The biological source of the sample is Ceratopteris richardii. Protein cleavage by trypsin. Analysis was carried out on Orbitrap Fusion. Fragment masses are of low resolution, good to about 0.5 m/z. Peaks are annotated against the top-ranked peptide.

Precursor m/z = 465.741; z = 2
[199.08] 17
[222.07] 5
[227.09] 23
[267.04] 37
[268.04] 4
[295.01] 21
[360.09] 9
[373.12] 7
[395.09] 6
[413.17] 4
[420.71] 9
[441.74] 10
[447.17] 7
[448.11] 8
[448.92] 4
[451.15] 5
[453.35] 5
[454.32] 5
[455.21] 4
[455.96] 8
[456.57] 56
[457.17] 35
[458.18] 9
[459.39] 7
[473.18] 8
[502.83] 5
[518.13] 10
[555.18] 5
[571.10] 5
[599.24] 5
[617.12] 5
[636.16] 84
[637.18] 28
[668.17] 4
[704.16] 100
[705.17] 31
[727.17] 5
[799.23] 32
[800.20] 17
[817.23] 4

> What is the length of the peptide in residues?
Its length is 8 residues.

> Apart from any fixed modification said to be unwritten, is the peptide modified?
No modification to report.

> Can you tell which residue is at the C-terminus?
K, that is, lysine.

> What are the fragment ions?
360.09 → y(4)
473.18 → y(5)
636.16 → y(6)
799.23 → y(7)
295.01 → b(2)
571.10 → b(4)
727.17 → b(6)
267.04 → a(2)
456.57 → prec-H2O++
637.18 → y(6) isotope
800.20 → y(7) isotope

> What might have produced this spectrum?
MYYLGVGK
Assignment confidence: 99%

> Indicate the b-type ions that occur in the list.
b2, b4 and b6.

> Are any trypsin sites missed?
Missed sites: 0.

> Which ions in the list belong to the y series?
y4, y5, y6 and y7.

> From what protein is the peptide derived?
Glycosyl hydrolase family 32 N-terminal domain-containing protein (KP509_33G041100, A0A8T2QNV7), residues 345 to 352.